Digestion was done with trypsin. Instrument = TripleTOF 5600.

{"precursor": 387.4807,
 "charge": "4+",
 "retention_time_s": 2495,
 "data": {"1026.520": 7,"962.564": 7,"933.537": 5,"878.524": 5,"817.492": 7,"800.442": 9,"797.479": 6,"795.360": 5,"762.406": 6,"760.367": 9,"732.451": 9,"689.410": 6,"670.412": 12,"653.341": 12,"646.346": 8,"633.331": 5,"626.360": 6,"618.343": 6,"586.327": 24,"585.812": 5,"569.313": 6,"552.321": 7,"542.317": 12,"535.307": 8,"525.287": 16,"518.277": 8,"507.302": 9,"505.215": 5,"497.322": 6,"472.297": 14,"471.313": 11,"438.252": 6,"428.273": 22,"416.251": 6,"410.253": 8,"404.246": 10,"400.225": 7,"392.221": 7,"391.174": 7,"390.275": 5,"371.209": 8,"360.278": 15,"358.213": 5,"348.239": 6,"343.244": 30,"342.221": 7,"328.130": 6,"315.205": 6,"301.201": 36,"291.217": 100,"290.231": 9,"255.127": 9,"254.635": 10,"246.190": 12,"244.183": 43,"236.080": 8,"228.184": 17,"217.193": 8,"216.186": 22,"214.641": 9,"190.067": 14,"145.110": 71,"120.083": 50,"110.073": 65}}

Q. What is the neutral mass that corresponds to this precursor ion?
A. The neutral mass is 1545.894 Da, from (m/z − 1.00728) × 4.

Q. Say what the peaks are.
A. 291.217 (y1 +K[iTRAQ4plex]), 428.273 (y2 +H), 214.641 (y2++), 542.317 (y3 +N), 343.244 (b2 +[iTRAQ4plex]-VV), 471.313 (b3 +Q), 586.327 (b4 +D), 525.287 (y3-NH3), 797.479 (y4-NH3), 569.313 (b4-NH3), 216.186 (a1), 110.073 (imm. H), 120.083 (imm. F), 145.110 (whole tag)

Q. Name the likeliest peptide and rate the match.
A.
#1 [iTRAQ4plex]-VVQDFK[iTRAQ4plex]NHK[iTRAQ4plex], probability 99%

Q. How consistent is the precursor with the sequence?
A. The error is -3.6 ppm, given a calculated m/z of 387.4821.